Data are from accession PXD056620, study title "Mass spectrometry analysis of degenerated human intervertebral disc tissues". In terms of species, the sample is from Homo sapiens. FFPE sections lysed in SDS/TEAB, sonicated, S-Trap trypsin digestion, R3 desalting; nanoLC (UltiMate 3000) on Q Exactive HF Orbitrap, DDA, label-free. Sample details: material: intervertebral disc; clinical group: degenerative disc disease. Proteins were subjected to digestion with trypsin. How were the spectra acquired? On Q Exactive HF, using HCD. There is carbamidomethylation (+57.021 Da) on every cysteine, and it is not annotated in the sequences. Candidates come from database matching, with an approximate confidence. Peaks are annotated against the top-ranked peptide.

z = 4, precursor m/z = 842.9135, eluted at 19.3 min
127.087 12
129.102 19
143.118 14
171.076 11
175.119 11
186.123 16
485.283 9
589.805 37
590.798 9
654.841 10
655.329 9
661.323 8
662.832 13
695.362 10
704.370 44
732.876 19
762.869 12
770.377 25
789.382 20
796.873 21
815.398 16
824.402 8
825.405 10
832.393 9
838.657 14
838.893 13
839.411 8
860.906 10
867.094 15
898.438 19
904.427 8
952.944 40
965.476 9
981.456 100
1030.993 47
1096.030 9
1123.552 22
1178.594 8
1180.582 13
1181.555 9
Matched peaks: 143.118: a2, 171.076: int P(ox)G, 175.119: y1, 186.123: int GK, 485.283: b5, 589.805: y12²⁺, 590.798: b13²⁺, 654.841: b14²⁺, 695.362: b15-H2O²⁺, 704.370: b15²⁺, 732.876: b16²⁺, 770.377: b8, 796.873: y16²⁺, 824.402: y26³⁺, 832.393: y17²⁺, 838.657: parent-NH3⁴⁺, 860.906: y18²⁺, 867.094: y28³⁺, 898.438: b10, 904.427: y19²⁺, 952.944: y20²⁺, 965.476: y10, 981.456: y21²⁺, 1030.993: y22²⁺, 1096.030: b24²⁺, 1123.552: b12, 1178.594: y12, 1180.582: b13
Assignment: GLTGRP(ox)GDAGPQGKVGPSGAP(ox)GEDGRP(ox)GPP(ox)GPQGAR (confidence 0.30)
Measured neutral mass: 3367.625 Da